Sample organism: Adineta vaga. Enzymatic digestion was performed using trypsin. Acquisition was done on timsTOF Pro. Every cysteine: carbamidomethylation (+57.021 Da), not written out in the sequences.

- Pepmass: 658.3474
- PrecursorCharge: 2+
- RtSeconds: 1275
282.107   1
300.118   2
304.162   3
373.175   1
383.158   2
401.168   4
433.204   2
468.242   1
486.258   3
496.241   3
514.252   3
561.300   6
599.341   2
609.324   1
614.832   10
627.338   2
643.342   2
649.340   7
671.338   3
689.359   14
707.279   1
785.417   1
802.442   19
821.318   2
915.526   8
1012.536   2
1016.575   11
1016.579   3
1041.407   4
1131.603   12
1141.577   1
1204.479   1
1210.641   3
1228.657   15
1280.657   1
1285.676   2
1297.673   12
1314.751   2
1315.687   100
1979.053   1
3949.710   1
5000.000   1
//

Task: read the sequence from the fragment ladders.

At charge 2+, a precursor m/z of 658.3474 gives a neutral mass of 1314.680 Da.

y-ion ladder, read starting at the C-terminus, from H2O plus a proton (19.018):
y2 304.162: +285.144 = a gap consistent with E + R, or V + W
y3 433.204: +129.042 = E
y4 561.300: +128.096 = K
y5 689.359: +128.059 = Q
y6 802.442: +113.083 = L/I
y7 915.526: +113.084 = L/I
y8 1016.575: +101.049 = T
y9 1131.603: +115.028 = D
y10 1228.657: +97.054 = P
The last y ion falls 87.03 short of MH+, which corresponds to S

The b ions, taken from the N-terminus, build up from a proton (1.007):
b? 300.118: +299.111 = a gap of unknown composition
b? 401.168: +101.050 = T
b? 514.252: +113.084 = L/I
b? 627.338: +113.086 = L/I
b? 1012.536: +385.198 = a gap of unknown composition
b? 1141.577: +129.041 = E
What remains between the final b ion and the whole peptide (MH+, less water)? 156.10 = R

The peptide comes out as SPDTLLQKEER, calculated mass 1314.678 Da. Caveat: nothing in these steps tells L from I.

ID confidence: confident, 99%
Ions assigned: 1315.687 [parent]; 802.442 [y6]; 1228.657 [y10]; 689.359 [y5]; 1131.603 [y9]; 1016.575 [y8]; 614.832 [y10++]; 915.526 [y7]; 649.340 [parent-H2O++]; 561.300 [y4]; 401.168 [b4]; 304.162 [y2]; 514.252 [b5]; 496.241 [b5-H2O]; 1210.641 [y10-H2O]; 486.258 [a5]; 433.204 [y3]; 383.158 [b4-H2O]; 627.338 [b6]; 300.118 [b3]; 1012.536 [b9]; 599.341 [a6]; 373.175 [a4]; 785.417 [y6-NH3]; 1141.577 [b10]; 282.107 [b3-H2O]; 609.324 [b6-H2O]